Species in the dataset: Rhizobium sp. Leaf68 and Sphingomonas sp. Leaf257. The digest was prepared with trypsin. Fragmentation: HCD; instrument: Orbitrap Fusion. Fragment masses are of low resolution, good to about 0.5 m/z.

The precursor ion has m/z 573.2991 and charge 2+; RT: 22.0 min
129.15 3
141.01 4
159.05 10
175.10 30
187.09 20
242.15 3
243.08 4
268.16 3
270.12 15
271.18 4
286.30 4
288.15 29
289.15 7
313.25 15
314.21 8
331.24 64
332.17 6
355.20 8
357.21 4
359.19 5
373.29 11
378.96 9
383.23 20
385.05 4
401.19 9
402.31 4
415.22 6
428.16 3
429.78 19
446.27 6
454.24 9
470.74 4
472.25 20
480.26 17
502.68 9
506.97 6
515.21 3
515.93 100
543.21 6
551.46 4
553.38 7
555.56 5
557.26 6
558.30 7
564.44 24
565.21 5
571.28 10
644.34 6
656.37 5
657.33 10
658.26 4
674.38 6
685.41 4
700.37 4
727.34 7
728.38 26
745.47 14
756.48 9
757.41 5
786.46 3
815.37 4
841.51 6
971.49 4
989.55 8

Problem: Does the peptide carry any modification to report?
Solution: No reportable modification.

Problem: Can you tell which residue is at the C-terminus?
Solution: R, that is, arginine.

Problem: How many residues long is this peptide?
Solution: 10 residues in total.

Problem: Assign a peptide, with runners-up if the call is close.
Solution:
  DATIAVEDRR (near certain)

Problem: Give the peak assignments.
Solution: 159.05 = a2+, 175.10 = y1+, 187.09 = b2+, 270.12 = b3-H2O+, 288.15 = b3+, 313.25 = y2-H2O+, 331.24 = y2+, 373.29 = y6++ or a4+, 383.23 = b4-H2O+, 401.19 = b4+, 428.16 = y3-H2O+, 429.78 = y7++, 446.27 = y3+, 454.24 = b5-H2O+, 472.25 = b5+, 480.26 = y8++, 515.93 = y9++, 553.38 = b6-H2O+, 557.26 = y4-H2O+, 558.30 = y4-NH3+, 564.44 = precursor-H2O++, 571.28 = b6+, 656.37 = y5-H2O+, 657.33 = y5-NH3+, 658.26 = y5-NH3+ isotope, 674.38 = y5+, 700.37 = b7+, 727.34 = y6-H2O+, 728.38 = y6-NH3+, 745.47 = y6+, 815.37 = b8+, 841.51 = y7-NH3+, 971.49 = b9+

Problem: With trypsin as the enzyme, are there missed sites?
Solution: Missed sites: 1, after R9.

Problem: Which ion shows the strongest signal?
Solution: The signal at m/z 515.93 is annotated y9++: the last 9 residues (ATIAVEDRR), charge 2+.

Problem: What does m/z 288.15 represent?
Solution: The ion b3+ accounts for m/z 288.15: the first 3 residues (DAT), charge 1+.